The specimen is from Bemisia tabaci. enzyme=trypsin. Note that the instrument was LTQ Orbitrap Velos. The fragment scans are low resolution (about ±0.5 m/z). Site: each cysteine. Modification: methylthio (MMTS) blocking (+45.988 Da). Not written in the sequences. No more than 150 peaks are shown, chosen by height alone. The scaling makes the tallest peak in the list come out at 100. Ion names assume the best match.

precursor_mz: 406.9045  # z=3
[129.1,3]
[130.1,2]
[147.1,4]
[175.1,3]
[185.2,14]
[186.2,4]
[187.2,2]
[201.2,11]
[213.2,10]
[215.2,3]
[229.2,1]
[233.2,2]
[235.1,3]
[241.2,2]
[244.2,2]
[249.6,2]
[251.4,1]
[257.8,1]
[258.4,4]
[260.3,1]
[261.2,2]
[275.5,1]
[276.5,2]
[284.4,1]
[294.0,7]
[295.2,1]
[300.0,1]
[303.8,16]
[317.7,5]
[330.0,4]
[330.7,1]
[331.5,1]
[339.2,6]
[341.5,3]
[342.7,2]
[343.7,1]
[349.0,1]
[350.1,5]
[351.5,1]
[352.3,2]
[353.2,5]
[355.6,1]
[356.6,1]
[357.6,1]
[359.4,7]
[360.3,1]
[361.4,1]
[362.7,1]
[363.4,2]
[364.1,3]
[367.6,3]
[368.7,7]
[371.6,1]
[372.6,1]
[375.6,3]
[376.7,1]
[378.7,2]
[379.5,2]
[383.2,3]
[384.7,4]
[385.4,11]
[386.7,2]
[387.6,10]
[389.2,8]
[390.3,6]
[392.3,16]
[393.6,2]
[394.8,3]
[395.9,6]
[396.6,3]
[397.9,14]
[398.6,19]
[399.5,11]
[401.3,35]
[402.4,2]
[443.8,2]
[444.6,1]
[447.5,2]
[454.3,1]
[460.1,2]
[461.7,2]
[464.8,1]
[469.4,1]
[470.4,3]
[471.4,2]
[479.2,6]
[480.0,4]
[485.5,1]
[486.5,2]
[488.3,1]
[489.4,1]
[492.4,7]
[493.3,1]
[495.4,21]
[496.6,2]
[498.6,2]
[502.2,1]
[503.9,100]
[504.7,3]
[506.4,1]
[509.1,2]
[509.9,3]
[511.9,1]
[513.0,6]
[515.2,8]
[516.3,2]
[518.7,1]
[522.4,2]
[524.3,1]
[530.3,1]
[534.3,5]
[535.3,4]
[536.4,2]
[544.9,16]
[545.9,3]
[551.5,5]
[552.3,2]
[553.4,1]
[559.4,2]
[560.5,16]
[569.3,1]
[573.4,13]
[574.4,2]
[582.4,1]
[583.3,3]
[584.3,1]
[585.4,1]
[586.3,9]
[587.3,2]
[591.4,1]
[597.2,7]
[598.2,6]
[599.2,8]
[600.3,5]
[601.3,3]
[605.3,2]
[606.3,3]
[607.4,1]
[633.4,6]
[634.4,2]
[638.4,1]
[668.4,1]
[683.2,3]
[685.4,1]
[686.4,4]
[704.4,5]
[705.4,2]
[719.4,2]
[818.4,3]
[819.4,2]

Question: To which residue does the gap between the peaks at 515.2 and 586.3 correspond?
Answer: Between the peaks lies a gap of 71.1, matching alanine (A), for which the residue mass is 71.0.

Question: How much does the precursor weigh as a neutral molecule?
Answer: In daltons, 1217.692, from (m/z − 1.00728) × 3.

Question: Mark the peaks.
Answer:
y1 175.1
y3(2+) 201.2
y4 515.2
y5 586.3
y9(2+) 503.9
y10(2+) 560.5
b2 213.2
b5 534.3
b6 633.4
b7 704.4
b8 818.4
a2 185.2
y4 13C 516.3
y5 13C 587.3
b6 13C 634.4
b7 13C 705.4
b8 13C 819.4

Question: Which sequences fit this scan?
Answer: VIIHAVANPER, probability 99%